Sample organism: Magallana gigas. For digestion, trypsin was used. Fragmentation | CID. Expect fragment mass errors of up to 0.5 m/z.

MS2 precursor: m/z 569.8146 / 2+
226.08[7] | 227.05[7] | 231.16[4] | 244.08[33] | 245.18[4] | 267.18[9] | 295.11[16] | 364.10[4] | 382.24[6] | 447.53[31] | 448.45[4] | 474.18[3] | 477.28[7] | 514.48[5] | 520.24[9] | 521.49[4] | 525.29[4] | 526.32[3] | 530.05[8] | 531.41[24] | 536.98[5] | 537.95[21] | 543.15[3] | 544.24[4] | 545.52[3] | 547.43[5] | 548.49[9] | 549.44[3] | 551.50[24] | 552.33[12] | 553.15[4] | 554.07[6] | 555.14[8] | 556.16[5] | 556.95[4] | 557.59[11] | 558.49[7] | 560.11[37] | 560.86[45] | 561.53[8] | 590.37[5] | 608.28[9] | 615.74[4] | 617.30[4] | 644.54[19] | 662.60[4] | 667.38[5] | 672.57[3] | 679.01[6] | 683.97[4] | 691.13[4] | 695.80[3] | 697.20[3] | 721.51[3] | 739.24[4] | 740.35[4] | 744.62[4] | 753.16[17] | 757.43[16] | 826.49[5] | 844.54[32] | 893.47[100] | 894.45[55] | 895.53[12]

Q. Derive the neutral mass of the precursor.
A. That works out to 1137.615 Da: (m/z − 1.00728) × 2.

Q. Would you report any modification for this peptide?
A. Yes, it is modified: oxidation on M1.

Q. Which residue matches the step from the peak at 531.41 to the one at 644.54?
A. The gap amounts to 113.13; the matching residue is leucine or isoleucine (L/I) at residue mass 113.08.

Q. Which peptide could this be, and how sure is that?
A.
1) M(ox)FSILPTSVK	secure

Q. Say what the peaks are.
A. a2+ at 267.18; b2+ at 295.11; b3-H2O+ at 364.10; b3+ at 382.24; b4-H2O+ at 477.28; y5+ at 531.41; p-H2O++ at 560.86; b5-H2O+ at 590.37; b5+ at 608.28; y6+ at 644.54; y7+ at 757.43; y8-H2O+ at 826.49; y8+ at 844.54; b8+ at 893.47; b8+ iso1 at 894.45

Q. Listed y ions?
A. y5, y6, y7 and y8.

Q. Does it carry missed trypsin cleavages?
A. Count: 0.